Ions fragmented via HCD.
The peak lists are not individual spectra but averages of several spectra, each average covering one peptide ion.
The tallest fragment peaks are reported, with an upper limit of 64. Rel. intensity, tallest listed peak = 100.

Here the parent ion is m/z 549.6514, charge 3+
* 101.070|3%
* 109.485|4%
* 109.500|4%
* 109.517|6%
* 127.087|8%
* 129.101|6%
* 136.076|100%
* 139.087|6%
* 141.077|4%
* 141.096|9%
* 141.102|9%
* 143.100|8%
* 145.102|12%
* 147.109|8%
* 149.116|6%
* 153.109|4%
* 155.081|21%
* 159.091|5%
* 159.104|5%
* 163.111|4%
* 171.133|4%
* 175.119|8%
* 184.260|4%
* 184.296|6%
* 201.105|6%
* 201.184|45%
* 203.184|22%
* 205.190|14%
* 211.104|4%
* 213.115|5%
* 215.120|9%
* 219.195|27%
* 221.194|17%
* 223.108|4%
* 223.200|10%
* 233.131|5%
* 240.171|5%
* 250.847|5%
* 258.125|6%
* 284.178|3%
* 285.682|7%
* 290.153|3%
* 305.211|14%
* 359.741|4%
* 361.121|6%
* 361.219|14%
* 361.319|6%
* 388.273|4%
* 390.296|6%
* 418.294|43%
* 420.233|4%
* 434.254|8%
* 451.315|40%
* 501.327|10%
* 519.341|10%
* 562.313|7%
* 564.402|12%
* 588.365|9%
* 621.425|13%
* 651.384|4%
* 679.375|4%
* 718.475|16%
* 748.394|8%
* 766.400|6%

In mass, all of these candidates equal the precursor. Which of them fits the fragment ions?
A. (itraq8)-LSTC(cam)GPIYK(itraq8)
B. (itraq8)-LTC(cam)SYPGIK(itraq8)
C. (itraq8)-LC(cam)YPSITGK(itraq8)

Choice B, (itraq8)-LTC(cam)SYPGIK(itraq8).

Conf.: high, 99%
Annotated peaks: y1 +K(itraq8) (451.315), y2 +I (564.402), y3 +G (621.425), y4 +P (718.475), y4++ (359.741), b1 +(itraq8)-L (418.294), b2 +T (519.341), b3 +C(cam) (679.375), b4 +S (766.400), b2-H2O (501.327), b4-H2O (748.394), a1 (390.296), a3 (651.384), imm. Y (136.076), intact tag (305.211)